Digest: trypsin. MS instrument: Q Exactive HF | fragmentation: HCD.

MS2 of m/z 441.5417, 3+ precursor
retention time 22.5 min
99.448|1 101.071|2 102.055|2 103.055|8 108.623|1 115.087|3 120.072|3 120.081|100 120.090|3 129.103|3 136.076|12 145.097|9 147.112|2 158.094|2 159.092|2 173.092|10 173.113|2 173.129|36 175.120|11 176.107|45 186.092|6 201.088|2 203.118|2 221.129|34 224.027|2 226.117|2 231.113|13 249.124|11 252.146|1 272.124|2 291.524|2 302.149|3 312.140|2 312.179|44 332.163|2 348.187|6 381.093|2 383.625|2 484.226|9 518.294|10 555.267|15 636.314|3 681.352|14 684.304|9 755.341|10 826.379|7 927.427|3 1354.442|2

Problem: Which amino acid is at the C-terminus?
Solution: It is arginine (R).

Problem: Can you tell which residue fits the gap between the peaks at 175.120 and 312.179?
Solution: The interval measures 137.059 and matches histidine (H), residue mass 137.059.

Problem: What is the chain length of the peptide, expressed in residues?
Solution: 12 residues long.

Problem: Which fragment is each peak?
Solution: 175.120 y1, 312.179 y2, 484.226 y4, 555.267 y5, 684.304 y6, 755.341 y7, 826.379 y8, 927.427 y9, 249.124 b2, 158.094 y1-NH3, 231.113 b2-H2O, 221.129 a2, 145.097 int. TA-CO, 173.092 int. TA, 201.088 int. AE, 272.124 int. AAE, 102.055 imm. E, 120.081 imm. F

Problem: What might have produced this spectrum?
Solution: FTFTAAEAGDHR
Reliability: 99%

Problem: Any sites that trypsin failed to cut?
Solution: There are none.

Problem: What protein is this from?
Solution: GOLD domain-containing protein (SMACR_06179, A0A8S8ZTM1), residues 88 to 99.

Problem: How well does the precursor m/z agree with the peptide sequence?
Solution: Error in ppm: -1.4 (calculated m/z 441.5423).

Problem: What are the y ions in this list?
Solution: y1, y2, y4, y5, y6, y7, y8 and y9.